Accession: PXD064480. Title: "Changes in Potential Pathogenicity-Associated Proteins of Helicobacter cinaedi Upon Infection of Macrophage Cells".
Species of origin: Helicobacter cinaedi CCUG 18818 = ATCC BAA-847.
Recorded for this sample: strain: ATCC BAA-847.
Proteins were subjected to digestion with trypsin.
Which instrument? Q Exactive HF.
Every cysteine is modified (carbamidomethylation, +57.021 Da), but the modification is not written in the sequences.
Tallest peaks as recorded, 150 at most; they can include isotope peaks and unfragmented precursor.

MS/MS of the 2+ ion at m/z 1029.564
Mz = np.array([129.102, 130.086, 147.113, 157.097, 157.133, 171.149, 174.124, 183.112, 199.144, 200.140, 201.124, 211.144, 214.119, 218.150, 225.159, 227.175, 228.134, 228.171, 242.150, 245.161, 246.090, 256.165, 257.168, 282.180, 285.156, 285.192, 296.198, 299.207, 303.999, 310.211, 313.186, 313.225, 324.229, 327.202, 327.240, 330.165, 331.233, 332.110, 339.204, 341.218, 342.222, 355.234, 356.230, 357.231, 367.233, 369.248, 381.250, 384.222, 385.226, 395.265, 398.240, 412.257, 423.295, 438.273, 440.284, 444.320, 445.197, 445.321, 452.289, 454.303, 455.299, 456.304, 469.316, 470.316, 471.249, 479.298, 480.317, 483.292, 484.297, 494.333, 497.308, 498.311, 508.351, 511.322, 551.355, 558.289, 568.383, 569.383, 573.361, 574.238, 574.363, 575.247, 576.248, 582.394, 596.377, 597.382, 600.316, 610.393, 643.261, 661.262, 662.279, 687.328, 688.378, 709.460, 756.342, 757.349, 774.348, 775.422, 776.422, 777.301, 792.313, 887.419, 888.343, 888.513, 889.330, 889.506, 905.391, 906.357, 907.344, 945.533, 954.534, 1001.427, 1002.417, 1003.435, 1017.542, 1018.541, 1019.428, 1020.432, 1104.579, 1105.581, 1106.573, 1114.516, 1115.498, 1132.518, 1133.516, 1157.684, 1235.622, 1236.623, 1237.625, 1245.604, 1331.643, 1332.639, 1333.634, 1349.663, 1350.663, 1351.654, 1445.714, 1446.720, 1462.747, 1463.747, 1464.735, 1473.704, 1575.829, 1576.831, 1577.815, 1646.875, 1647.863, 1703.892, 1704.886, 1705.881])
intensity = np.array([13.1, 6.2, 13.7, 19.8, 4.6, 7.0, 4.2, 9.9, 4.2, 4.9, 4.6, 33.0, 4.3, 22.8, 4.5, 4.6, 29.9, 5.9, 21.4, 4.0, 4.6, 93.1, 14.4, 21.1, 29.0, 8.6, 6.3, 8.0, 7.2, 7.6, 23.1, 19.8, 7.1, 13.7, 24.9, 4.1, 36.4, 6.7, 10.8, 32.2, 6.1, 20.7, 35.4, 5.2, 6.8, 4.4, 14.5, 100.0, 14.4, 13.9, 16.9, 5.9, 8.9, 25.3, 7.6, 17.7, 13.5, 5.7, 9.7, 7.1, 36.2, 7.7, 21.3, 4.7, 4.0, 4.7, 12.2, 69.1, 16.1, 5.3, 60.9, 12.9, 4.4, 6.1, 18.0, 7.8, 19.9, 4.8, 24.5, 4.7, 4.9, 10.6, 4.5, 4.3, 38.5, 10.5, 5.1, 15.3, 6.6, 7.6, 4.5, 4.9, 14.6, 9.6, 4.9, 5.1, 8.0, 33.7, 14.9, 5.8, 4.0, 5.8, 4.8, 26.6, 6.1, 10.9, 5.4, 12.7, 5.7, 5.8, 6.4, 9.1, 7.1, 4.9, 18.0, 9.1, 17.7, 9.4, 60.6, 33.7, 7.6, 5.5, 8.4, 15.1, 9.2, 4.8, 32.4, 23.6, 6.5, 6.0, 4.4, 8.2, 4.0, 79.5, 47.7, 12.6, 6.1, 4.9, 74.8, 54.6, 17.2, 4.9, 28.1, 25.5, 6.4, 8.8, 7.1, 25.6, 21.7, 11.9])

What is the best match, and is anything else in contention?
* VGVVGAIINMSELSDEILAK - almost certain, 99%

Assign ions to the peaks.
129.102 a2, 130.086 y1-NH3, 147.113 y1, 157.097 b2, 171.149 internal VV-CO, 199.144 internal VV, 200.140 y2-H2O, 201.124 y2-NH3, 218.150 y2, 227.175 internal II, 228.134 internal IN, 228.171 a3, 242.150 internal GAI, 246.090 internal NM, 256.165 b3, 257.168 b3 M+1, 313.186 internal GVVG, 313.225 y3-H2O, 327.202 internal VVGA, 327.240 a4, 330.165 internal SEL, 331.233 y3, 332.110 internal SDE, 341.218 internal IIN, 342.222 internal IIN M+1, 355.234 b4, 412.257 b5, 444.320 y4, 445.197 internal ELSD, 445.321 y4 M+1, 455.299 a6, 456.304 a6 M+1, 471.249 internal DEIL, 483.292 b6, 484.297 b6 M+1, 568.383 a7, 569.383 a7 M+1, 573.361 y5, 574.363 y5 M+1, 596.377 b7, 597.382 b7 M+1, 709.460 b8, 775.422 y7, 776.422 y7 M+1, 1017.542 y9, 1018.541 y9 M+1, 1104.579 y10, 1105.581 y10 M+1, 1235.622 y11, 1236.623 y11 M+1, 1237.625 y11 M+2, 1331.643 y12-H2O, 1332.639 y12-NH3, 1333.634 y12-NH3 M+1, 1349.663 y12, 1350.663 y12 M+1, 1445.714 y13-NH3, 1446.720 y13-NH3 M+1, 1462.747 y13, 1463.747 y13 M+1, 1575.829 y14, 1576.831 y14 M+1, 1646.875 y15, 1703.892 y16, 1704.886 y16 M+1, 1705.881 y16 M+2

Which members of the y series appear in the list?
y1, y2, y3, y4, y5, y7, y9, y10, y11, y12, y13, y14, y15 and y16.

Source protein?
Methyl-accepting chemotaxis protein (HCBAA847_1823, A0AAI8QHS2), residues 206 to 225 (other genes whose proteins hold it: 1).

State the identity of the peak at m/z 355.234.
The m/z 355.234 peak is b4, meaning the first 4 residues (VGVV), charge 1+.